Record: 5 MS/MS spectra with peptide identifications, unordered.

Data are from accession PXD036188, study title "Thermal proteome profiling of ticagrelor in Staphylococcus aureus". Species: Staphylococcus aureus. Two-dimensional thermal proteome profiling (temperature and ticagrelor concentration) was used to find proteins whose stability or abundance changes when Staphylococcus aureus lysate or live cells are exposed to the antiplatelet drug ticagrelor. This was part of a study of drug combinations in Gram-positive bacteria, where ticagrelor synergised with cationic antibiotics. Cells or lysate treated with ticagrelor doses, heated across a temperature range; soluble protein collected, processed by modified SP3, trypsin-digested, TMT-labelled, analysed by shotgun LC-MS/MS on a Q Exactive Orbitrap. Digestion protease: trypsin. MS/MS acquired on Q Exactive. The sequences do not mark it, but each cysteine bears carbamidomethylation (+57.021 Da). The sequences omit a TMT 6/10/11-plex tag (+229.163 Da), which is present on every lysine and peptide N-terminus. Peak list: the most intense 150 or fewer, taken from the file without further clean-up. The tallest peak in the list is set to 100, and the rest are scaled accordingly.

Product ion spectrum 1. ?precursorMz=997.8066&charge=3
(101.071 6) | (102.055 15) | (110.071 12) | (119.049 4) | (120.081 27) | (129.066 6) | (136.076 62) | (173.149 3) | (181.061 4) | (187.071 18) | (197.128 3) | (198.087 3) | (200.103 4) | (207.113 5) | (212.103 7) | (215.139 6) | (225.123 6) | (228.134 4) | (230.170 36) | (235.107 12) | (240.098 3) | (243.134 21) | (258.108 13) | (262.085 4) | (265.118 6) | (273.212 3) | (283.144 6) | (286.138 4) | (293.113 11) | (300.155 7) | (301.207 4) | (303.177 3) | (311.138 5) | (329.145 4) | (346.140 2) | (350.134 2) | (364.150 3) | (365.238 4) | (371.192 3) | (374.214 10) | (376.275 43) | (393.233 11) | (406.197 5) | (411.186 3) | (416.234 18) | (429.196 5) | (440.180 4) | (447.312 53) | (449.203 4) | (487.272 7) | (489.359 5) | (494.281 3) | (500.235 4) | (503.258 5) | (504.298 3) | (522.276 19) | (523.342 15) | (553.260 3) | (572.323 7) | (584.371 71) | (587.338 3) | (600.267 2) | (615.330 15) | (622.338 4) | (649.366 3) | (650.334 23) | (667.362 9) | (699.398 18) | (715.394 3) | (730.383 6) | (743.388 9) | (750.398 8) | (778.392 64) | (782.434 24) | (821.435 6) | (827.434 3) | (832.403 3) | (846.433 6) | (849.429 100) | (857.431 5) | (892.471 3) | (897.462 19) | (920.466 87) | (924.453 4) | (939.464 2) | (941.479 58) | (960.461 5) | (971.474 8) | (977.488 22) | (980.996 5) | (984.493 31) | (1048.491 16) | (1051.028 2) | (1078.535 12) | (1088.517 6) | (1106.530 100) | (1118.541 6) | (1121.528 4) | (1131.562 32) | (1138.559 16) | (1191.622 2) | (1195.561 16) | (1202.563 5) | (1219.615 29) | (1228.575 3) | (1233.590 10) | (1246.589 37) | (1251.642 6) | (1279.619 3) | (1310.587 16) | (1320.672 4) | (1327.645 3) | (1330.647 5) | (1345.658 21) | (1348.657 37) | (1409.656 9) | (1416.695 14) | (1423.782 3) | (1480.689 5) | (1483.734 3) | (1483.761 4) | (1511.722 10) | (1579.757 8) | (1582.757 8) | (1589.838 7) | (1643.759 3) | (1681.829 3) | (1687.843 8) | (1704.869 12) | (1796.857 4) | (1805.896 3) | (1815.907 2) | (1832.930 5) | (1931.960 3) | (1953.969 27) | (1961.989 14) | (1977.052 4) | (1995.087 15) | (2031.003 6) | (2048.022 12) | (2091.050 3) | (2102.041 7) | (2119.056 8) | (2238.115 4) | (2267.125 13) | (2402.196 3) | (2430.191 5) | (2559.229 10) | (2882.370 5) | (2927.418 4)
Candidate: YEQQAAGELEYAVDFSDM[Oxidation]DHAK
Confidence: 0.99
Formula: C125[13C]8H197N29[15N]2O45S
Intensity explained: 72%
Residues the ladder does not order: S16-D17
Peak assignments:
  101.071 immonium Q
  102.055 immonium E
  110.071 immonium H
  120.081 immonium F
  129.066 int(AG)
  136.076 immonium Y
  187.071 int(GE)
  200.103 int(QA)
  207.113 int(YA-CO)
  215.139 int(EL-CO)
  225.123 int(EL-H2O)
  230.170 whole tag
  235.107 int(YA)
  240.098 int(EQ-H2O)
  243.134 int(EL)
  258.108 int(EQ)
  265.118 int(EY-CO)
  286.138 int(AVD)
  293.113 int(EY)
  300.155 int(GEL)
  329.145 int(AAGE)
  346.140 int(EYA-H2O)
  350.134 int(DFS)
  364.150 int(EYA)
  365.238 a1
  371.192 int(AGEL)
  376.275 y1
  393.233 b1
  406.197 int(LEY)
  429.196 int(GELE)
  447.312 y2
  449.203 int(YAVD)
  494.281 a2
  522.276 b2
  584.371 y3
  622.338 a3
  650.334 b3
  699.398 y4
  750.398 a4
  778.392 b4
  782.434 y5-CH4SO
  821.435 a5
  832.403 b5-NH3
  846.433 y5
  849.429 b5
  892.471 a6
  897.462 y6-CH4SO
  920.466 b6
  960.461 b7-NH3
  977.488 b7
  984.493 y7-CH4SO
  1048.491 y7
  1078.535 a8
  1088.517 b8-H2O
  1106.530 b8
  1131.562 y8-CH4SO
  1191.622 a9
  1195.561 y8
  1219.615 b9
  1246.589 y9-CH4SO
  1310.587 y9
  1330.647 b10-H2O
  1345.658 y10-CH4SO
  1348.657 b10
  1409.656 y10
  1416.695 y11-CH4SO
  1480.689 y11
  1483.734 a11
  1511.722 b11
  1579.757 y12-CH4SO
  1582.757 b12
  1643.759 y12
  1681.829 b13
  1796.857 b14

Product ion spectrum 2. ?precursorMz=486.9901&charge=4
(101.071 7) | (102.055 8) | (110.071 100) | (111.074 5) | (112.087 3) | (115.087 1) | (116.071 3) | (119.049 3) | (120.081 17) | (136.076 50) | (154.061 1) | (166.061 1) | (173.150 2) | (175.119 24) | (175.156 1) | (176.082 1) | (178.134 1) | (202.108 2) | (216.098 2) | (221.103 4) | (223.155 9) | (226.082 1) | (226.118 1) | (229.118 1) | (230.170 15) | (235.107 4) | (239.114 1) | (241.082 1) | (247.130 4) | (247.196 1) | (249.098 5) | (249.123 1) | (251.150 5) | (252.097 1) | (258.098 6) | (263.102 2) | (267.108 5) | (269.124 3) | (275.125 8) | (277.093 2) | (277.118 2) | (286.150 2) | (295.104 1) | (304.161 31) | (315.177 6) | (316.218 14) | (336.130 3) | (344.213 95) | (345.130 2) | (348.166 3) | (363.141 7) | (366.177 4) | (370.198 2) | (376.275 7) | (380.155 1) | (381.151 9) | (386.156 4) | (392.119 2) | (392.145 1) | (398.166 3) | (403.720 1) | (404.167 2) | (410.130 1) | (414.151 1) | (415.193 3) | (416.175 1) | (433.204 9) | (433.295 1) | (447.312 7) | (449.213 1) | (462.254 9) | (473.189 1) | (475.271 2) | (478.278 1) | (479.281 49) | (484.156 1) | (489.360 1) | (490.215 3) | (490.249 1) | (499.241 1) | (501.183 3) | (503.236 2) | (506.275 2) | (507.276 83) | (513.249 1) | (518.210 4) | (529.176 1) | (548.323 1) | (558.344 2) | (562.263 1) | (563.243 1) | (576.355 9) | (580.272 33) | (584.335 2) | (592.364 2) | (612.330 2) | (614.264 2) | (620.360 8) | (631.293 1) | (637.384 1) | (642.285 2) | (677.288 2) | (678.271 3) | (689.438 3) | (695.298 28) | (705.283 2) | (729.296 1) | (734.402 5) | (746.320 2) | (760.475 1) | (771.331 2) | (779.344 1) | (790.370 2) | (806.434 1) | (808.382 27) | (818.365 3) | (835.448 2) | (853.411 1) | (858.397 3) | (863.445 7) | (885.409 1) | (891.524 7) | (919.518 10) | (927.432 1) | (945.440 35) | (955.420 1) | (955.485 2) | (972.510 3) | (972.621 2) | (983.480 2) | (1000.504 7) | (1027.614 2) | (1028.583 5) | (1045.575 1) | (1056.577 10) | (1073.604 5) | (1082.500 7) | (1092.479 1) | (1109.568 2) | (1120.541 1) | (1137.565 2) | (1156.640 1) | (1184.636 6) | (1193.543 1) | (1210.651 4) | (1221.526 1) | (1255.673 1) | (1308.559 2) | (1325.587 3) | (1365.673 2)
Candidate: NYLNEHHIDFEER
Confidence: 0.99
Formula: C83[13C]4H126N23[15N]O27
Intensity explained: 78%
Protein: Glutaredoxin (nrdH, Q936D1)
Residues: 20-32
Protein's organism: Staphylococcus aureus
Residues the ladder does not order: none
Peak assignments:
  102.055 immonium E
  110.071 immonium H
  111.074 immonium H 13C
  112.087 immonium R-NH3
  120.081 immonium F
  136.076 immonium Y
  175.119 y1
  223.155 int(HI-CO)
  229.118 int(ID)
  230.170 whole tag
  235.107 int(DF-CO)
  239.114 int(EH-CO)
  247.130 int(HH-CO)
  249.098 int(EH-H2O)
  249.123 int(FE-CO)
  251.150 int(HI)
  263.102 int(DF)
  267.108 int(EH)
  275.125 int(HH)
  277.118 int(FE)
  286.150 y2-H2O
  304.161 y2
  316.218 a1
  344.213 b1
  363.141 int(NEH-H2O)
  366.177 int(HID)
  381.151 int(NEH)
  386.156 int(EHH-H2O)
  392.145 int(DFE)
  404.167 int(EHH)
  415.193 y3-H2O
  416.175 y3-NH3
  433.204 y3
  479.281 a2
  490.249 b2-NH3
  503.236 int(HHID)
  507.276 b2
  513.249 int(HIDF)
  518.210 int(NEHH)
  562.263 y4-H2O
  563.243 y4-NH3
  580.272 y4
  592.364 a3
  620.360 b3
  677.288 y5-H2O
  678.271 y5-NH3
  695.298 y5
  734.402 b4
  790.370 y6-H2O
  808.382 y6
  835.448 a5
  863.445 b5
  927.432 y7-H2O
  945.440 y7
  972.510 a6
  983.480 b6-NH3
  1000.504 b6
  1082.500 y8
  1109.568 a7
  1120.541 b7-NH3
  1137.565 b7
  1193.543 y9-H2O
  1308.559 y10-NH3
  1325.587 y10
  1365.673 b9

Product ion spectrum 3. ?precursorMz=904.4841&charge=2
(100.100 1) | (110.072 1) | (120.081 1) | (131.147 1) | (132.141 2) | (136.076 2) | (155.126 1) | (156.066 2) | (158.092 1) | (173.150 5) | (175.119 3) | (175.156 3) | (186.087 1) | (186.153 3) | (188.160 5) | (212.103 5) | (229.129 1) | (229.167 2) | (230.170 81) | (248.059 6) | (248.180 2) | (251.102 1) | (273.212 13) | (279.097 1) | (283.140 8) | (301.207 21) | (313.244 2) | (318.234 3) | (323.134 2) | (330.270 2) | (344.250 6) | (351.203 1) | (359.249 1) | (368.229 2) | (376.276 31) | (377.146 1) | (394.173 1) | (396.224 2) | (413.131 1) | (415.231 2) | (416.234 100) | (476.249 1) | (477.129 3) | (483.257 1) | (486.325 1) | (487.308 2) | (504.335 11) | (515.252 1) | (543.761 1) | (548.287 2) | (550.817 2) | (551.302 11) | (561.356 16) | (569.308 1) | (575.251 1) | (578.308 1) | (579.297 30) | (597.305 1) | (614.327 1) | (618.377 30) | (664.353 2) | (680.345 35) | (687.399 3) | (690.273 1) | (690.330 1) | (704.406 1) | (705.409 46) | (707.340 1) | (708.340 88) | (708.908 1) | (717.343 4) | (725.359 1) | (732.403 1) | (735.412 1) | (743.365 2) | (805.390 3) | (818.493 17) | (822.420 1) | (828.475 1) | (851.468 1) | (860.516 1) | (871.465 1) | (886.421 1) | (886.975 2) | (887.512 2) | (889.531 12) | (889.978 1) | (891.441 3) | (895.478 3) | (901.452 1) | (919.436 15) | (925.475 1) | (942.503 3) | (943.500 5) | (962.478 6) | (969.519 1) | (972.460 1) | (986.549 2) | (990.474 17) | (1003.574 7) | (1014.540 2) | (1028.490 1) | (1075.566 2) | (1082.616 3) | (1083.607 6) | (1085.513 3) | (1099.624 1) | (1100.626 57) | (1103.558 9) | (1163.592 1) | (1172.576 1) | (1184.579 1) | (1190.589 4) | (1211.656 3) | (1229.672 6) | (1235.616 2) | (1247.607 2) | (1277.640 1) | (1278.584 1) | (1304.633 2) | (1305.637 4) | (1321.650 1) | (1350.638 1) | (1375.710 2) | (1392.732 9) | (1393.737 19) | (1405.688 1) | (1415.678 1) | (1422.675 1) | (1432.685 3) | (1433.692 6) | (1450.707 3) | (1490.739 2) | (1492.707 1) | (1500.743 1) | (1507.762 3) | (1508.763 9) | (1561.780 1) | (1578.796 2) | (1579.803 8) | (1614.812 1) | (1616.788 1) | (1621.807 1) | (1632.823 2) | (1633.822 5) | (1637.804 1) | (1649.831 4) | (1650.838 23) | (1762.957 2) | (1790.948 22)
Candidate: ADYEPNALSGGQK
Confidence: 0.99
Formula: C73[13C]8H128N18[15N]2O26
Intensity explained: 76%
Protein: Energy-coupling factor transporter ATP-binding protein EcfA1 (ecfA1, Q99S47)
Residues: 136-148
Protein's organism: Staphylococcus aureus
Residues the ladder does not order: none
Peak assignments:
  131.147 tag reporter
  136.076 immonium Y
  158.092 int(NA-CO)
  186.087 int(NA)
  212.103 int(PN)
  230.170 whole tag
  251.102 int(DY-CO)
  273.212 a1
  279.097 int(DY)
  283.140 int(PNA)
  301.207 b1
  359.249 y1-NH3
  376.276 y1
  396.224 int(PNAL)
  416.234 b2
  483.257 int(PNALS)
  486.325 y2-H2O
  487.308 y2-NH3
  504.335 y2
  550.817 y9^2
  551.302 a3
  561.356 y3
  579.297 b3
  618.377 y4
  680.345 a4
  687.399 y5-H2O
  690.330 b4-H2O
  705.409 y5
  708.340 b4
  805.390 b5
  818.493 y6
  889.531 y7
  891.441 a6
  895.478 prec-H2O^2
  919.436 b6
  962.478 a7
  972.460 b7-H2O
  986.549 y8-NH3
  990.474 b7
  1003.574 y8
  1075.566 a8
  1082.616 y9-H2O
  1083.607 y9-NH3
  1100.626 y9
  1103.558 b8
  1172.576 b9-H2O
  1190.589 b9
  1211.656 y10-H2O
  1229.672 y10
  1247.607 b10
  1304.633 b11
  1375.710 y11-NH3
  1392.732 y11
  1432.685 b12
  1490.739 y12-NH3
  1507.762 y12

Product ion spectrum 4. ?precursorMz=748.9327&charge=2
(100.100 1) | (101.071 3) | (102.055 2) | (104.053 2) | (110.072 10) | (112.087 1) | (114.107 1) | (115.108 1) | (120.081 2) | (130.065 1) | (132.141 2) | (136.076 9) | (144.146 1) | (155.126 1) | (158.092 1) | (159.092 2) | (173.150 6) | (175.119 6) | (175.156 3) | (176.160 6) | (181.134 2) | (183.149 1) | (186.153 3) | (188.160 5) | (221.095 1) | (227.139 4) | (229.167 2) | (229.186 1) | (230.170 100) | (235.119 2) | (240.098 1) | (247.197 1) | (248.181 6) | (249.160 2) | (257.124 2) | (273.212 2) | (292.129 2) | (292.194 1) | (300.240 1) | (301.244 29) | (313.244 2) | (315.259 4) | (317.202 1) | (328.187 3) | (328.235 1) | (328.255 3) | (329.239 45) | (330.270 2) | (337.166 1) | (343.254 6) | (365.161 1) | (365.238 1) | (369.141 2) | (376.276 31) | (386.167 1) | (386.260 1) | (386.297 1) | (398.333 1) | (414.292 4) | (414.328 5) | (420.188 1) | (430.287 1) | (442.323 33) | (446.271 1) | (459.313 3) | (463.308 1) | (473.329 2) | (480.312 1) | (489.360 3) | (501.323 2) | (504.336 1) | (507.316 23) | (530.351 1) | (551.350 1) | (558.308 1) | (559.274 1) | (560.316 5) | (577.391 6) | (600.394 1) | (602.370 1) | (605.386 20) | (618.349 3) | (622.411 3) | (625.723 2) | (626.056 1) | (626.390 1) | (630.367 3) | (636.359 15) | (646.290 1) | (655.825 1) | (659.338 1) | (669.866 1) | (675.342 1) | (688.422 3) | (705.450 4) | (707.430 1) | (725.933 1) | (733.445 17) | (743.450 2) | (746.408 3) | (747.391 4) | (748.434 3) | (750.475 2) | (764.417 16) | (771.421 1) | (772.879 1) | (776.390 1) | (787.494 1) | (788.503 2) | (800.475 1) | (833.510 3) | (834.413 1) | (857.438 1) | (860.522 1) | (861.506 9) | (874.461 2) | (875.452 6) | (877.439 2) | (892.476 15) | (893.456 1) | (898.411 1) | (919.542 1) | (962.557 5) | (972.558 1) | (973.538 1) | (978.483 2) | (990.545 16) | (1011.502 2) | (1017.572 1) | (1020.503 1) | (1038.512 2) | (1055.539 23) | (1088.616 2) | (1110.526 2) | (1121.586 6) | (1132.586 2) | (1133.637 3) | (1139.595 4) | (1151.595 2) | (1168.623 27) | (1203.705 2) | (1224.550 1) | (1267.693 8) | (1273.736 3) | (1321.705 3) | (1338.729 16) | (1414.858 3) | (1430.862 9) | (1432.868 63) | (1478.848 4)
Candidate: VLYQQEMK
Confidence: 0.99
Formula: C62[13C]8H115N13[15N]2O18S
Intensity explained: 60%
Protein: tRNA uridine 5-carboxymethylaminomethyl modification enzyme MnmG (mnmG, P64229)
Residues: 100-107
Protein's organism: Staphylococcus aureus
Residues the ladder does not order: none
Peak assignments:
  101.071 immonium Q
  102.055 immonium E
  104.053 immonium M
  136.076 immonium Y
  230.170 whole tag
  257.124 int(QQ)
  292.129 int(YQ)
  301.244 a1
  329.239 b1
  376.276 y1
  386.167 int(QQE)
  414.328 a2
  420.188 int(YQQ)
  442.323 b2
  507.316 y2
  577.391 a3
  605.386 b3
  618.349 y3-H2O
  636.359 y3
  705.450 a4
  733.445 b4
  746.408 y4-H2O
  764.417 y4
  833.510 a5
  861.506 b5
  874.461 y5-H2O
  875.452 y5-NH3
  892.476 y5
  962.557 a6
  990.545 b6
  1038.512 y6-NH3
  1055.539 y6
  1121.586 b7
  1151.595 y7-NH3
  1168.623 y7

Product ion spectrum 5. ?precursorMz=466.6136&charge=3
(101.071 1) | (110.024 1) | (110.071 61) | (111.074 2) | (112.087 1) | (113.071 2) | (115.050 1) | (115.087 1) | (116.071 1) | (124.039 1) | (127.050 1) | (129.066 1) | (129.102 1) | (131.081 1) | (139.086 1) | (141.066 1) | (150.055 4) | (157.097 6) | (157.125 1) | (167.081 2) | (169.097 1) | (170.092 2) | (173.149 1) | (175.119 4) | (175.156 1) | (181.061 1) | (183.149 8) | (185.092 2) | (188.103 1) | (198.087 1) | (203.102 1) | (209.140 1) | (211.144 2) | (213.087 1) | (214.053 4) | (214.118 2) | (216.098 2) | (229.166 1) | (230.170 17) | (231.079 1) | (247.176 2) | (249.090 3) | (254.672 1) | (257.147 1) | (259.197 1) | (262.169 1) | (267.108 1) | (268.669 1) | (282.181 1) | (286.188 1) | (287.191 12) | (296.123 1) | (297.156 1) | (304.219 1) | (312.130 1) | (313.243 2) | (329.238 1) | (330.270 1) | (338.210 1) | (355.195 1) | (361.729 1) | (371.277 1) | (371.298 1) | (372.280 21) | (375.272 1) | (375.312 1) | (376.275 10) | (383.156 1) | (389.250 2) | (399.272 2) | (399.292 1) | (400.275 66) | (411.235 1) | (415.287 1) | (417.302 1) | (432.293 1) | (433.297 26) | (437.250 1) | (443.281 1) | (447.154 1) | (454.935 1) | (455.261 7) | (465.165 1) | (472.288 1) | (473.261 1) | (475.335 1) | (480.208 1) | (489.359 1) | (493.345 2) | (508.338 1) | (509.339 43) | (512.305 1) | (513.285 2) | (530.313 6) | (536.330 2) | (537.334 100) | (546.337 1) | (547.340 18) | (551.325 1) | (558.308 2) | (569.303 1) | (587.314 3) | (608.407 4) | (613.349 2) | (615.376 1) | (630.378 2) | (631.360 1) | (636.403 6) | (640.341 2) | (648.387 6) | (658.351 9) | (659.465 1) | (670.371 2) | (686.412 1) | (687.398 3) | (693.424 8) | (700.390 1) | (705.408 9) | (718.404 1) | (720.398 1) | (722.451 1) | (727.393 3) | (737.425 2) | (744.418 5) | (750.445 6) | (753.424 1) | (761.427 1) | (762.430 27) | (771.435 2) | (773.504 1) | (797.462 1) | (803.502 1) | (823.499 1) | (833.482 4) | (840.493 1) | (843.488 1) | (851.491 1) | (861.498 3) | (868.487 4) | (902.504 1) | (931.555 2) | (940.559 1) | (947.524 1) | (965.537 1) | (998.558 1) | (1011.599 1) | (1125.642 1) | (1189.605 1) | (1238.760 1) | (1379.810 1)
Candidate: GIHVGGTNGK
Confidence: 0.99
Formula: C55[13C]8H106N16[15N]2O17
Intensity explained: 77%
Residues the ladder does not order: none
Peak assignments:
  110.071 immonium H
  111.074 immonium H 13C
  115.050 int(GG)
  129.102 int(VG-CO)
  157.097 int(VG)
  188.103 int(TN-CO)
  198.087 int(TN-H2O)
  214.118 int(VGG)
  216.098 int(TN)
  230.170 whole tag
  259.197 a1
  287.191 b1
  338.210 b5-H2O^2
  372.280 a2
  376.275 y1
  400.275 b2
  415.287 y2-H2O
  433.297 y2
  509.339 a3
  530.313 y3-NH3
  537.334 b3
  547.340 y3
  608.407 a4
  630.378 y4-H2O
  631.360 y4-NH3
  636.403 b4
  648.387 y4
  687.398 y5-H2O
  693.424 b5
  705.408 y5
  722.451 a6
  744.418 y6-H2O
  750.445 b6
  762.430 y6
  823.499 a7
  833.482 b7-H2O
  843.488 y7-H2O
  851.491 b7
  861.498 y7
  947.524 b8-H2O
  965.537 b8
  998.558 y8